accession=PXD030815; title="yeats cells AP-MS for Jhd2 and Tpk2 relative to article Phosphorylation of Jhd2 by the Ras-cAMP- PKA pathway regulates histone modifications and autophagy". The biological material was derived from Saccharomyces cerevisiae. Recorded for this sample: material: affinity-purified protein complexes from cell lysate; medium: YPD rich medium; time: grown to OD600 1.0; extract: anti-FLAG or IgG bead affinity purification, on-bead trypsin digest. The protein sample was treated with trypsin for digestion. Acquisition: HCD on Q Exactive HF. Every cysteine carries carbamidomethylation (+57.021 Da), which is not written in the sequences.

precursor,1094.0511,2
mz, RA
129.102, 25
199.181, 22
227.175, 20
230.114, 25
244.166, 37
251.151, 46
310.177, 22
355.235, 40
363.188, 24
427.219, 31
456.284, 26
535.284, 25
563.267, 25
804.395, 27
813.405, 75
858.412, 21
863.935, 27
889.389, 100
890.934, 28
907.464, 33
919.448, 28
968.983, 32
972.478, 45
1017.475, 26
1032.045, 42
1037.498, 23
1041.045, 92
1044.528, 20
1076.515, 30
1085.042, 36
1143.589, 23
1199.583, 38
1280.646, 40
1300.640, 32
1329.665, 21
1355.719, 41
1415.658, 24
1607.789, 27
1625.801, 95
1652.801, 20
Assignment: LHSLNENVHTALHADQYPK (90%)
Chemical formula: C96H147N29O30; Monoisotopic mass: 2186.0869 Da; Precursor error: +0.4 ppm; Intensity explained: 36%; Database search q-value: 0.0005; Taxon: Saccharomyces cerevisiae; Measured neutral mass: 2186.088 Da
Marked peaks:
- y1-H2O, 129.102
- y2, 244.166
- b2, 251.151
- y4, 535.284
- y7, 858.412
- b16 2+, 890.934
- b8, 907.464
- y17 2+, 968.983
- b17 2+, 972.478
- y18 2+, 1037.498
- b9, 1044.528
- parent-H2O 2+, 1085.042
- y10, 1143.589
- b11-NH3, 1199.583
- y11, 1280.646
- b12, 1329.665
- b15, 1652.801